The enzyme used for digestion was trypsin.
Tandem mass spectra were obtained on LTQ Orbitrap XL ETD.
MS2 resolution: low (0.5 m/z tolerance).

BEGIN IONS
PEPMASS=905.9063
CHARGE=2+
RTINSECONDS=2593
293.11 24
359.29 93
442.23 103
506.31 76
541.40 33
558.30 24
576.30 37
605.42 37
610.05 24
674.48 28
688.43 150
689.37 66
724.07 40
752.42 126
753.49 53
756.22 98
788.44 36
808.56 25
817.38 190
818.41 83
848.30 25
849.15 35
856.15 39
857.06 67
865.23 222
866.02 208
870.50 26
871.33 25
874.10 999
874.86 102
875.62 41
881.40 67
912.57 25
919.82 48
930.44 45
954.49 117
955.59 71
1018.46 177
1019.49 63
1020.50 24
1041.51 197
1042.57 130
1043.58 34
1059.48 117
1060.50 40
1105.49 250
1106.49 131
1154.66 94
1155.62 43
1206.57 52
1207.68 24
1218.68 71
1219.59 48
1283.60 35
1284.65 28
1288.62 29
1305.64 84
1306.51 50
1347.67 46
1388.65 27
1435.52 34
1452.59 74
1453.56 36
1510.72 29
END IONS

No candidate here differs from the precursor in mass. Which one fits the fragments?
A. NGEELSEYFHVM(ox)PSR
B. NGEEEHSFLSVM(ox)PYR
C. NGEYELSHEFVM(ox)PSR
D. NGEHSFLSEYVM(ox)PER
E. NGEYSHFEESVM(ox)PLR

It is C, NGEYELSHEFVM(ox)PSR.

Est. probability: 0.99
Fragment annotation:
359.29 y3
506.31 y4
576.30 b5-NH3
605.42 y5
674.48 y11^2
688.43 b6-H2O
752.42 y6
753.49 y6 iso1
756.22 y12^2
881.40 y7
912.57 b8-H2O
930.44 b8
1018.46 y8
1019.49 y8 iso1
1041.51 b9-H2O
1042.57 b9-H2O iso1
1059.48 b9
1060.50 b9 iso1
1105.49 y9
1106.49 y9 iso1
1206.57 b10
1207.68 b10 iso1
1218.68 y10
1219.59 y10 iso1
1288.62 b11-NH3
1305.64 b11
1306.51 b11 iso1
1347.67 y11
1435.52 b12-NH3
1452.59 b12
1453.56 b12 iso1
1510.72 y12